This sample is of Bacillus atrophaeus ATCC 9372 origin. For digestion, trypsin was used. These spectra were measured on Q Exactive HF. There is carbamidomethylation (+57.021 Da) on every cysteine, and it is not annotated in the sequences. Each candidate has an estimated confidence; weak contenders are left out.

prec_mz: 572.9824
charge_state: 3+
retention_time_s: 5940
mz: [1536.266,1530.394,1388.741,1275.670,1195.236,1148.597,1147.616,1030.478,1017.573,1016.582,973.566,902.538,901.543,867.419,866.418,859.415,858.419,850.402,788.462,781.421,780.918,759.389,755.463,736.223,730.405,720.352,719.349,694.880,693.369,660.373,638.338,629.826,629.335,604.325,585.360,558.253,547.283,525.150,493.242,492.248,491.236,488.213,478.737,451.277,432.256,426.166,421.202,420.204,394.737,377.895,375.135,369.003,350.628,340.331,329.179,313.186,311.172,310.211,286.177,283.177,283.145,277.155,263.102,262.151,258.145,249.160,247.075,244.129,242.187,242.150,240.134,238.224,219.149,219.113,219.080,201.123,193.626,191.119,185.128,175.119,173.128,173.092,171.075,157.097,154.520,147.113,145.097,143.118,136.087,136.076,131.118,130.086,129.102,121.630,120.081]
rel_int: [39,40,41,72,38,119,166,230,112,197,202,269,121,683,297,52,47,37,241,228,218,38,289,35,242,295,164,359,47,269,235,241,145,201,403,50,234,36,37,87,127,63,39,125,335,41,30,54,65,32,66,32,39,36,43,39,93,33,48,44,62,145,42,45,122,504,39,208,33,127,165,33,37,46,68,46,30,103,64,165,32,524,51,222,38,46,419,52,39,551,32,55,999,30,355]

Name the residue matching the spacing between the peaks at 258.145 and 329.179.
gap=71.034; residue=alanine (A); residue mass=71.037

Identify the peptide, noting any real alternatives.
GVTALQMDIKIDGLSR (almost certain)

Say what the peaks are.
- 175.119: y1 +R
- 262.151: y2 +S
- 432.256: y4 +GL
- 547.283: y5 +D
- 660.373: y6 +I
- 788.462: y7 +K
- 394.737: y7 2+
- 901.543: y8 +I
- 451.277: y8 2+
- 1016.582: y9 +D
- 1147.616: y10 +M
- 1275.670: y11 +Q
- 638.338: y11 2+
- 1388.741: y12 +L
- 694.880: y12 2+
- 730.405: y13 2+ +A
- 780.918: y14 2+ +T
- 157.097: b2 +GV
- 258.145: b3 +T
- 329.179: b4 +A
- 629.335: y11-H2O 2+
- 629.826: y11-NH3 2+
- 240.134: b3-H2O
- 311.172: b4-H2O
- 129.102: a2
- 286.177: int(TAL)
- 313.186: int(ALQ)
- 375.135: int(QMD)
- 488.213: int(LQMD)
- 781.421: y14 2+ iso1
Probable second peptide in the scan: TAAFGIPLVEK, charge 2, m/z 573.33; its peaks: y1 147.113, b2 173.092, b3 244.129, y5 585.360, y7 755.463, y8 902.538, y9 973.566